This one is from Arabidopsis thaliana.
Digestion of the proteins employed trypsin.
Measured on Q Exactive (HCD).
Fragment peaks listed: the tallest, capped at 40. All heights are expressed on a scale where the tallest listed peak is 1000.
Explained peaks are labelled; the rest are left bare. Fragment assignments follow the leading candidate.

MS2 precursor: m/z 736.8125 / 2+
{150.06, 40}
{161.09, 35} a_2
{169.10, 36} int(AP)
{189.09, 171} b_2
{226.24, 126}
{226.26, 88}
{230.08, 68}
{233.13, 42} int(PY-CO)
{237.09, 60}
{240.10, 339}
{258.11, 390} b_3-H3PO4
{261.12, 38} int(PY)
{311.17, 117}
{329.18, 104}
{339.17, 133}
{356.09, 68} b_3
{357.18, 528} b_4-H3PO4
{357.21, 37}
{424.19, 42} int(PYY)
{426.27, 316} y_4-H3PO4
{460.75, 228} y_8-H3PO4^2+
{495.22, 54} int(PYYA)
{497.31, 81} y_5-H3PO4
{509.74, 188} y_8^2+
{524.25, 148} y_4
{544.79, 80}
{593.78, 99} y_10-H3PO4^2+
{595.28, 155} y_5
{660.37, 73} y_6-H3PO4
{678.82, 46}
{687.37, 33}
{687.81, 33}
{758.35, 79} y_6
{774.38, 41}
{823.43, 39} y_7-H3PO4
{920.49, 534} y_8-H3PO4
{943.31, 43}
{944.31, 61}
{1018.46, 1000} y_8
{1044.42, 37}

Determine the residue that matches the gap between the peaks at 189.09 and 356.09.
The residue matching the gap of 167.00 is serine (S) with phosphorylation, residue mass 167.00.

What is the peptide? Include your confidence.
* STS(+79.97)VPYYAPS(+79.97)IK: very strong